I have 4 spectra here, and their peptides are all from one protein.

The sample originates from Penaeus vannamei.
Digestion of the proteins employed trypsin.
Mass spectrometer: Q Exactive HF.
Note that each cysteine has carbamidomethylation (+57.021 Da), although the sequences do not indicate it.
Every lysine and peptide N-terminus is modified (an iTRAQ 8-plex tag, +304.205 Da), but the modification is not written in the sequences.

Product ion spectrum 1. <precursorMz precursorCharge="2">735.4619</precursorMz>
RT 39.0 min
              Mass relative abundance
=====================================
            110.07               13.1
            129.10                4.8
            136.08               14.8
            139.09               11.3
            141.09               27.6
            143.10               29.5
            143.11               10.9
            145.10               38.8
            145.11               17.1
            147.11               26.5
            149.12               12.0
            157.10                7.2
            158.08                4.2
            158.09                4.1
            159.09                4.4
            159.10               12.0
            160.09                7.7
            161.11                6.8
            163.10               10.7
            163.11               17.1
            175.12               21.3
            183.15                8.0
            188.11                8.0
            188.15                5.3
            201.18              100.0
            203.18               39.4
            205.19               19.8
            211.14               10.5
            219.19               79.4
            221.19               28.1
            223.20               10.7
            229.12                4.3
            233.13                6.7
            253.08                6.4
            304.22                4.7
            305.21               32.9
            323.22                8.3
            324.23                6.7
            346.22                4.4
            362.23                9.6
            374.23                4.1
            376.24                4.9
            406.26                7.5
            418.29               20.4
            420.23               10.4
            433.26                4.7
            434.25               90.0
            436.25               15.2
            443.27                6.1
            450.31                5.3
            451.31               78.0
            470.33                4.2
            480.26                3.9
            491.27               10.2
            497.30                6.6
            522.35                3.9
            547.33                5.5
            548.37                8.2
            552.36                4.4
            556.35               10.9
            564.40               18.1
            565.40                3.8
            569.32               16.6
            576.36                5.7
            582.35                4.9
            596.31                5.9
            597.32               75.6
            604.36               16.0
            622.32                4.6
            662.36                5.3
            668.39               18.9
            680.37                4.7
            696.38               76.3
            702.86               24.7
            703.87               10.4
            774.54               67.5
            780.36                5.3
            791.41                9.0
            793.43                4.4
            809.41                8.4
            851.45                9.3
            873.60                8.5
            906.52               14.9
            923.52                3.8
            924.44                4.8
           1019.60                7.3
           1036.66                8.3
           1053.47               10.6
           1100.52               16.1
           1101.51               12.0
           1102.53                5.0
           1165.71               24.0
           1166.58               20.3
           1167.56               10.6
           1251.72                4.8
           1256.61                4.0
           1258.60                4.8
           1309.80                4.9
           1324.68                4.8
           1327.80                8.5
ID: EYVPIIK
Match probability: 98%
Fragment ions: 136.08 [imm Y]; 324.23 [int PII]; 406.26 [a(1)]; 434.25 [b(1)]; 451.31 [y(1)]; 564.40 [y(2)]; 569.32 [a(2)]; 597.32 [b(2)]; 668.39 [a(3)]; 696.38 [b(3)]; 774.54 [y(4)]; 793.43 [b(4)]; 873.60 [y(5)]; 906.52 [b(5)]; 1019.60 [b(6)]; 1036.66 [y(6)]

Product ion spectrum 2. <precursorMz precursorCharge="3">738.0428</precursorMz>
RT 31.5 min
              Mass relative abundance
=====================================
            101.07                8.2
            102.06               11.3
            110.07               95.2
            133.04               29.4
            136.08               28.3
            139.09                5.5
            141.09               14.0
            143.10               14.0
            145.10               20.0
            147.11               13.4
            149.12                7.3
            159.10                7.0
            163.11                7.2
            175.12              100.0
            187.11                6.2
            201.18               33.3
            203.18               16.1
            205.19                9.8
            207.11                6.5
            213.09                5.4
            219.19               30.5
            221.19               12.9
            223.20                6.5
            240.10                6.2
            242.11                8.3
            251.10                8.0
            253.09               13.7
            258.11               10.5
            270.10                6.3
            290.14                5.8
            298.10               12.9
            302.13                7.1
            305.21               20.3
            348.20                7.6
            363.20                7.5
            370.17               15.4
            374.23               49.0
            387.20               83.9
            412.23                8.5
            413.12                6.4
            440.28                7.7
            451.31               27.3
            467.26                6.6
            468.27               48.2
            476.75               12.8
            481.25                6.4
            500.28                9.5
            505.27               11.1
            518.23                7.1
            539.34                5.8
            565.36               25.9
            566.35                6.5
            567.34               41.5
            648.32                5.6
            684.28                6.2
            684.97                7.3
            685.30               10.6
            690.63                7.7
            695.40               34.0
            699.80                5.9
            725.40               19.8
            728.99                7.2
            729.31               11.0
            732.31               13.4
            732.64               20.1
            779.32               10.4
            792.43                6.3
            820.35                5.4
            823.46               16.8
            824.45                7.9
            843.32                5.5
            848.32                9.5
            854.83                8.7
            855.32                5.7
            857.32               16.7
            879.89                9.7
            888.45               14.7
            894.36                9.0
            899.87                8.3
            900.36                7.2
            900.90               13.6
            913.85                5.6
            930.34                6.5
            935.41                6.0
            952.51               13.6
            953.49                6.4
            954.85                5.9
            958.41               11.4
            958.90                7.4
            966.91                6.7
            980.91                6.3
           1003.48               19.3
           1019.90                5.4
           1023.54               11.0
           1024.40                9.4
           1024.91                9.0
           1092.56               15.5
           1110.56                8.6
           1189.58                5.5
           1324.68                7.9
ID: YVQQEASVDYCNK
Match probability: 99%
Fragment ions: 101.07 [imm Q]; 102.06 [imm E]; 133.04 [imm C(cam)]; 136.08 [imm Y]; 302.13 [int SVD]; 363.20 [y(3)++]; 440.28 [a(1)]; 451.31 [y(1)]; 468.27 [b(1)]; 539.34 [a(2)]; 565.36 [y(2)]; 567.34 [b(2)]; 695.40 [b(3)]; 725.40 [y(3)]; 823.46 [b(4)]; 888.45 [y(4)]; 952.51 [b(5)]; 1003.48 [y(5)]; 1023.54 [b(6)]; 1092.56 [b(7)-H2O]; 1110.56 [b(7)]; 1189.58 [y(7)]; 1324.68 [b(9)]

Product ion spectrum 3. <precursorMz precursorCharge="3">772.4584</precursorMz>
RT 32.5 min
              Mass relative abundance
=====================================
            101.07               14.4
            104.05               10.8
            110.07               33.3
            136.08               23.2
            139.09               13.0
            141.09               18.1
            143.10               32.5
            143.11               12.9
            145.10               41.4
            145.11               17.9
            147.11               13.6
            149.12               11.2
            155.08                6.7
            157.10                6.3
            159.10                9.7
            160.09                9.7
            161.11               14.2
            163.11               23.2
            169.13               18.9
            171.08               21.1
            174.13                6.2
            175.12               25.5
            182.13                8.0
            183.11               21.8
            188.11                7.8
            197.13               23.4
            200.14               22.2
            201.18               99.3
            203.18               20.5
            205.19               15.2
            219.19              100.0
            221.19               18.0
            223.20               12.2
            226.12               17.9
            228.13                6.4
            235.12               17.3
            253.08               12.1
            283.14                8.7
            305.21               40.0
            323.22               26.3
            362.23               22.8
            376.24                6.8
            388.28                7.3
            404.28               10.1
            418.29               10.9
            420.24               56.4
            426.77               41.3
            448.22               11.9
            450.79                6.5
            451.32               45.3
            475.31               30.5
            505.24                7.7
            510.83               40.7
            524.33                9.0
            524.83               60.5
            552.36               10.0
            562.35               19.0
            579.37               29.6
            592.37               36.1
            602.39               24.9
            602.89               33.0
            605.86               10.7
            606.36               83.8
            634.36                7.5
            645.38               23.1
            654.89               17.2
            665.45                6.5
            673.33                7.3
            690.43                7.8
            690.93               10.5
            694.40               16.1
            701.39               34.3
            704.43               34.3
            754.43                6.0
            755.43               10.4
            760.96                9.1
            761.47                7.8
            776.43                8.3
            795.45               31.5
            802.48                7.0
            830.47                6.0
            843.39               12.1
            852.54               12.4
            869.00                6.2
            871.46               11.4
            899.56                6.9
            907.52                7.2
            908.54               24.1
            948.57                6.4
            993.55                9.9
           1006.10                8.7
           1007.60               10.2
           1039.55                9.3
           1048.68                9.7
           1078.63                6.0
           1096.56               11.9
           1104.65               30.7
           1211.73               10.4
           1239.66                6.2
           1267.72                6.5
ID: DKPVYPVITDQK
Match probability: 99%
Fragment ions: 101.07 [imm Q]; 136.08 [imm Y]; 420.24 [b(1)]; 426.77 [b(2)++]; 451.32 [y(1)]; 475.31 [b(3)++]; 524.83 [b(4)++]; 562.35 [y(2)-NH3]; 579.37 [y(2)]; 606.36 [b(5)++]; 634.36 [y(8)++]; 654.89 [b(6)++]; 694.40 [y(3)]; 704.43 [b(7)++]; 760.96 [b(8)++]; 795.45 [y(4)]; 802.48 [b(9)-H2O++]; 852.54 [b(2)]; 869.00 [b(10)++]; 908.54 [y(5)]; 948.57 [y(11)++]; 1007.60 [y(6)]; 1048.68 [b(4)]; 1104.65 [y(7)]; 1211.73 [b(5)]; 1267.72 [y(8)]

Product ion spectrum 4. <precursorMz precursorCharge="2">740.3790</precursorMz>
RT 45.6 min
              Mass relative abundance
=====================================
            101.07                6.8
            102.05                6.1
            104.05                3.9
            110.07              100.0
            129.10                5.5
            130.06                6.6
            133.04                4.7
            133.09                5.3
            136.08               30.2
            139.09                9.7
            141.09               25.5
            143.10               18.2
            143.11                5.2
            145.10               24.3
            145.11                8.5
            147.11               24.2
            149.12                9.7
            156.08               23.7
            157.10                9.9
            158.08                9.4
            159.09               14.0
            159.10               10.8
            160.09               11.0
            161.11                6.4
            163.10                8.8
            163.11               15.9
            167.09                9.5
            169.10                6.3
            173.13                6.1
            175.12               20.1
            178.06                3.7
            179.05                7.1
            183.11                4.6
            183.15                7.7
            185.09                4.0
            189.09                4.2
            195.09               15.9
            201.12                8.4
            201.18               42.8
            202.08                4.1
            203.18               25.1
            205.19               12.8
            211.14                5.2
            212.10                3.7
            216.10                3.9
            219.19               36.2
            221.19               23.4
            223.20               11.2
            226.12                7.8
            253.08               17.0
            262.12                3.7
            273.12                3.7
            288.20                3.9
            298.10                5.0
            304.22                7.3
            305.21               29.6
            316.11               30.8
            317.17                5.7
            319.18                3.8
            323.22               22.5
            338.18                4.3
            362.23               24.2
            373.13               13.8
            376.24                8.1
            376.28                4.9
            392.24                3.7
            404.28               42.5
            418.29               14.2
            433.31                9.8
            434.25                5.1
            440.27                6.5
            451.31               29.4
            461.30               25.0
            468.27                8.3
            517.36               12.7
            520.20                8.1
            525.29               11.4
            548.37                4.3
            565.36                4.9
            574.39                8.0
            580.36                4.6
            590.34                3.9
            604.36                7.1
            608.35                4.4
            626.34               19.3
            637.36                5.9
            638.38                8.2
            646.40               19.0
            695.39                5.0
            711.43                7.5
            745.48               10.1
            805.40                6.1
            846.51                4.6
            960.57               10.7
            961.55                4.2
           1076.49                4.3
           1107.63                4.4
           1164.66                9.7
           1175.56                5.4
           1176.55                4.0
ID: VLEVTNFGHC
Match probability: 99%
Fragment ions: 102.05 [imm E]; 110.07 [imm H]; 133.04 [imm C(cam)]; 179.05 [y(1)]; 298.10 [y(2)-H2O]; 316.11 [y(2)]; 373.13 [y(3)]; 376.28 [a(1)]; 404.28 [b(1)]; 517.36 [b(2)]; 520.20 [y(4)]; 646.40 [b(3)]; 745.48 [b(4)]; 846.51 [b(5)]; 960.57 [b(6)]; 1076.49 [y(9)]; 1107.63 [b(7)]; 1164.66 [b(8)]

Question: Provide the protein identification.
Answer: Phenylalanine--tRNA ligase beta subunit (C7M84_008703, A0A3R7PPA5).

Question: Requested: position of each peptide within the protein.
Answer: EYVPIIK (195-201), DKPVYPVITDQK (202-213), YVQQEASVDYCNK (290-302), VLEVTNFGHC (581-590).

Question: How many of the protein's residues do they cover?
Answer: Covered residues: 42/590 (7%).